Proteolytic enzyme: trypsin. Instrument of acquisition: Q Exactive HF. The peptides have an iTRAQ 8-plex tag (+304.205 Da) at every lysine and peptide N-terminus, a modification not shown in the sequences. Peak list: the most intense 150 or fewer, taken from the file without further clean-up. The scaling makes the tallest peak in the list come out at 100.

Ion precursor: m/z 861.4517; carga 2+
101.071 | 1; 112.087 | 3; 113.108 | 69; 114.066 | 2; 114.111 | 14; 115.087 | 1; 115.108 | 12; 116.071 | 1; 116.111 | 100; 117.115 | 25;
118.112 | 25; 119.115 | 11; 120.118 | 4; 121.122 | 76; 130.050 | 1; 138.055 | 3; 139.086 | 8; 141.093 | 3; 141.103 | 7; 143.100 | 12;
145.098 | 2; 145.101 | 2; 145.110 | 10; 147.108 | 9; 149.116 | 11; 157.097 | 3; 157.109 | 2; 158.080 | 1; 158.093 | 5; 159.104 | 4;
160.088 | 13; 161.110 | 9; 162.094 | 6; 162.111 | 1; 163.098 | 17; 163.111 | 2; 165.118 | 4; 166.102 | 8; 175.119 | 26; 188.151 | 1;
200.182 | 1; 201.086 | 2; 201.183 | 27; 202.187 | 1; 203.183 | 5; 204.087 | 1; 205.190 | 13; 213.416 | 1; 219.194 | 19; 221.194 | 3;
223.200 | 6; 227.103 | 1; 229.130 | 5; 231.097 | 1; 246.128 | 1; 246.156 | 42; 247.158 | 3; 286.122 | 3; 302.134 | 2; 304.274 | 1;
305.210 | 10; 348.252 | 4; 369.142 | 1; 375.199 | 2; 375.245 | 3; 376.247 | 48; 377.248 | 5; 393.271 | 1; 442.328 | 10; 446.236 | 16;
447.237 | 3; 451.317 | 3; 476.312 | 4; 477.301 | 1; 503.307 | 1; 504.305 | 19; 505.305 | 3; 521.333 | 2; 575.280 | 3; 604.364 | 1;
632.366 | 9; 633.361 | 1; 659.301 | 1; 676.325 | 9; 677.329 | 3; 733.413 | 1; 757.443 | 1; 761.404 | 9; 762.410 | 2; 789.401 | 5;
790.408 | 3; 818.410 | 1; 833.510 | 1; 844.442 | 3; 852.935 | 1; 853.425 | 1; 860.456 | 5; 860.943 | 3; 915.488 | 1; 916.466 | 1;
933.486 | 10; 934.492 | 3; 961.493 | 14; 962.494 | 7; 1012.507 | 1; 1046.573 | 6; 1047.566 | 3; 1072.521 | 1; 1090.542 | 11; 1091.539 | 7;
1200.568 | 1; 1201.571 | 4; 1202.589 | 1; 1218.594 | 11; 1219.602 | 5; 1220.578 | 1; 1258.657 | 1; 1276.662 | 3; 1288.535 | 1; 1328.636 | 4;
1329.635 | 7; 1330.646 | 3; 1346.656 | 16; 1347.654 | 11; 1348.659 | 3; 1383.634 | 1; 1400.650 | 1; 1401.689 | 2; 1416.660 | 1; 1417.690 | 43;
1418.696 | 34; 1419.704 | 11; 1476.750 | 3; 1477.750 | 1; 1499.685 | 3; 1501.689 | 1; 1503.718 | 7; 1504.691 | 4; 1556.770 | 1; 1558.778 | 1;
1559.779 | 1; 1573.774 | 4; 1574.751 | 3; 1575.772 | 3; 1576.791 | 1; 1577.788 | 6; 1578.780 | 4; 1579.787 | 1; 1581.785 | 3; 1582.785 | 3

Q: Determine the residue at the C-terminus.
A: That is arginine (R).

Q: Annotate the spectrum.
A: 175.119: y(1) +R; 246.156: y(2) +A; 375.199: y(3) +E; 446.236: y(4) +A; 575.280: y(5) +E; 676.325: y(6) +T; 789.401: y(7) +I; 961.493: y(9) +TA; 1090.542: y(10) +E; 1218.594: y(11) +Q; 1346.656: y(12) +Q; 376.247: b(1) +A; 504.305: b(2) +Q; 632.366: b(3) +Q; 761.404: b(4) +E; 933.486: b(6) +TA; 1046.573: b(7) +I; 1276.662: b(9) +TE; 1476.750: b(11) +AE; 157.109: y(1)-H2O; 158.093: y(1)-NH3; 229.130: y(2)-NH3; 659.301: y(6)-NH3; 1072.521: y(10)-H2O; 1200.568: y(11)-H2O; 1201.571: y(11)-NH3; 1328.636: y(12)-H2O; 1329.635: y(12)-NH3; 844.442: b(5)-H2O; 915.488: b(6)-H2O; 916.466: b(6)-NH3; 1258.657: b(9)-H2O; 348.252: a(1); 476.312: a(2); 604.364: a(3); 733.413: a(4); 852.935: parent-NH3²⁺; 201.086: internal EA; 231.097: internal ET; 302.134: internal ETA; 101.071: imm(Q); 112.087: imm(R-NH3); 305.210: intact tag; 113.108: reporter ion; 114.111: reporter ion; 115.108: reporter ion; 116.111: reporter ion; 117.115: reporter ion; 118.112: reporter ion; 119.115: reporter ion; 120.118: reporter ion; 121.122: reporter ion; 247.158: y(2) iso1; 377.248: b(1) iso1; 447.237: y(4) iso1; 505.305: b(2) iso1; 677.329: y(6) iso1; 762.410: b(4) iso1; 790.408: y(7) iso1; 934.492: b(6) iso1; 962.494: y(9) iso1; 1091.539: y(10) iso1; 1219.602: y(11) iso1; 1330.646: y(12)-NH3 iso1; 1347.654: y(12) iso1; 1348.659: y(12) iso2; 1477.750: b(11) iso1

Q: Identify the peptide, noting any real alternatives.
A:
  AQQETAITEAEAR [very high, 99%]

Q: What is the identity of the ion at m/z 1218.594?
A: Ion: y(11). m/z: 1218.594. Corresponds to the last 11 residues (QETAITEAEAR), charge 1+.

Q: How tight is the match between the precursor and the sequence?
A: Computed m/z 861.4522, giving -0.6 ppm error.